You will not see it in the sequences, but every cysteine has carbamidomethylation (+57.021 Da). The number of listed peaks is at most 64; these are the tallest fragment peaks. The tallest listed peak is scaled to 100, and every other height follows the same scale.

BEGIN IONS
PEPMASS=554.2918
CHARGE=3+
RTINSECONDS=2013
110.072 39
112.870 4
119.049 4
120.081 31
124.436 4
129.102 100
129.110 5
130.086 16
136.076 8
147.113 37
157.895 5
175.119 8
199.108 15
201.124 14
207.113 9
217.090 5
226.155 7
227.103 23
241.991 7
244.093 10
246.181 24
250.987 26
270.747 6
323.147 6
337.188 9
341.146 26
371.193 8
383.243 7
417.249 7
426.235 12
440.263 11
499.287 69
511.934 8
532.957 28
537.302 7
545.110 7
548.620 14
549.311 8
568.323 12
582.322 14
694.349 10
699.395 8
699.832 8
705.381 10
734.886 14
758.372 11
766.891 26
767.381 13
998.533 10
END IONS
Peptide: KPENIM[+15.9949]LNHQGHVK (prob. 0.99)
Modified residues: oxidation on M6
Elemental formula: C71H117N23O21S
Monoisotopic mass: 1659.8515 Da
Explained intensity: 55%
Bond coverage: 9 of 13
Source protein: Ribosomal protein S6 kinase beta-1 (RPS6KB1, P23443)
Location: 220-233
Taxon: Homo sapiens
Order not fixed by the main ion series: E3-I5, M6-N8
Matched peaks:
147.113 → y1
246.181 → y2
383.243 → y3
440.263 → y4
568.323 → y5
705.381 → y6
766.891 → y13++
226.155 → b2
582.322 → b5
129.102 → y1-H2O
130.086 → y1-NH3
734.886 → y13-CH4SO++
758.372 → y13-NH3++
337.188 → b3-H2O
699.832 → b12-NH3++
532.957 → p-CH4SO+++
548.620 → p-NH3+++
323.147 → internal HQG
341.146 → internal PEN
110.072 → imm H

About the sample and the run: The sample derives from Homo sapiens. Fragmentation | HCD.